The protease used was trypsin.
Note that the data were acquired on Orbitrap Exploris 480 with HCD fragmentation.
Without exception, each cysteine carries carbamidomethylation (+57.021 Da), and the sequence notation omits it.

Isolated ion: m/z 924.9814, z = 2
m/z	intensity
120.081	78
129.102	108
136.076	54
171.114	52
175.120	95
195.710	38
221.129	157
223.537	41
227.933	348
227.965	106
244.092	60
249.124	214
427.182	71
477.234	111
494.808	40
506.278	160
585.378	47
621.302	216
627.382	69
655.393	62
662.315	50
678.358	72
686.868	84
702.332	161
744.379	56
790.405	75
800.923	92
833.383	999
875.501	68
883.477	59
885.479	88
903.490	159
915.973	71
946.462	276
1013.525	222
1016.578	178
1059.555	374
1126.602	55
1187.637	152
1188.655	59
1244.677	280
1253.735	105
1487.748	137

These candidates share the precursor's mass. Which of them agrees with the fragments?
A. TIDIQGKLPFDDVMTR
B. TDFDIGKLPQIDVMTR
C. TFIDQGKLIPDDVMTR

C, i.e. TFIDQGKLIPDDVMTR. Number of matched b and y ions: 3 for A, 3 for B and 18 for C.

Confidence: 99%
Peak identities: immonium F 120.081, y1 175.120, a2 221.129, internal DQ 244.092, b2 249.124, internal PDDV 427.182, b4 477.234, y4 506.278, y5 621.302, b6 662.315, y12-NH3²⁺ 678.358, y12²⁺ 686.868, y13²⁺ 744.379, b7 790.405, y14²⁺ 800.923, y7 833.383, a8 875.501, b8-H2O 885.479, b8 903.490, p-H2O²⁺ 915.973, y8 946.462, b9 1016.578, y9 1059.555, y10 1187.637, y11 1244.677, y13 1487.748